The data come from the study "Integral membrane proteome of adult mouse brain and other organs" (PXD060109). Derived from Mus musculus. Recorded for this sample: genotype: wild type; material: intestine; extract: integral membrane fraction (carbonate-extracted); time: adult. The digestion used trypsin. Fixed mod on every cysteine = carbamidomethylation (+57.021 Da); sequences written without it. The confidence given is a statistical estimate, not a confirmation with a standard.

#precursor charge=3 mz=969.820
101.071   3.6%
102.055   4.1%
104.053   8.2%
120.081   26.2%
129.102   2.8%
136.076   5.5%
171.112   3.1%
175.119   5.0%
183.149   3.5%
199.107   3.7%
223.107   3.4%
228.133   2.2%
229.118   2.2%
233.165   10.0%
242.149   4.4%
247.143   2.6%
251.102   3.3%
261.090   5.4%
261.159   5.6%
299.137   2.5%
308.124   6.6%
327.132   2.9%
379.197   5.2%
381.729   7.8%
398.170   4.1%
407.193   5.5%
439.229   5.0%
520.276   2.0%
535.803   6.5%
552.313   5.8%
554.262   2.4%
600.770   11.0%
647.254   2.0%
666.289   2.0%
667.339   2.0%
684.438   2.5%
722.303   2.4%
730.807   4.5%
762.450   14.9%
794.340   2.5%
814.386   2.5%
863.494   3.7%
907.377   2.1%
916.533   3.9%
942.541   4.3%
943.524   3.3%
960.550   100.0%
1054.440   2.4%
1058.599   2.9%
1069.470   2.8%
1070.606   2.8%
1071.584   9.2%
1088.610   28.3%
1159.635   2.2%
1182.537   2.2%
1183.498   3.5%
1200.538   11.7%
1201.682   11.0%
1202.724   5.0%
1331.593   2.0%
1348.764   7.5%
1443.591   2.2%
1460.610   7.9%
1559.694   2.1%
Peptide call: SYGVFLM[Oxidation]NSNAMEVFIQPTPIITYR, very strong
Modifications: oxidation on M7
Calculated mass: 2906.4347 Da
Intensity explained: 84%
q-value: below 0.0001
Species: Mus musculus
Precursor neutral mass: 2906.438 Da
Stretches of unproven order: S1-Y2, N8-A11, M12-E13, P20-I21, T23-Y24
Annotated peaks: 101.071 (Q immonium), 102.055 (E immonium), 104.053 (M immonium), 120.081 (F immonium), 136.076 (Y immonium), 171.112 (int. PT-28), 175.119 (y1), 199.107 (int. PT), 223.107 (a2), 229.118 (int. EV), 233.165 (int. FL-28), 242.149 (int. IQ), 247.143 (int. VF), 251.102 (b2), 261.090 (int. ME), 261.159 (int. FL), 308.124 (b3), 379.197 (a4), 381.729 (y6^2+), 407.193 (b4), 439.229 (y3), 535.803 (y9-18^2+), 552.313 (y4), 554.262 (b5), 667.339 (b6), 762.450 (y6), 814.386 (b7), 863.494 (y7), 942.541 (y8-18), 943.524 (y8-17), 960.550 (y8), 1070.606 (y9-18), 1071.584 (y9-17), 1088.610 (y9), 1182.537 (b11-18), 1183.498 (b11-17), 1200.538 (b11), 1201.682 (y10), 1348.764 (y11), 1443.591 (b13-17), 1460.610 (b13), 1559.694 (b14)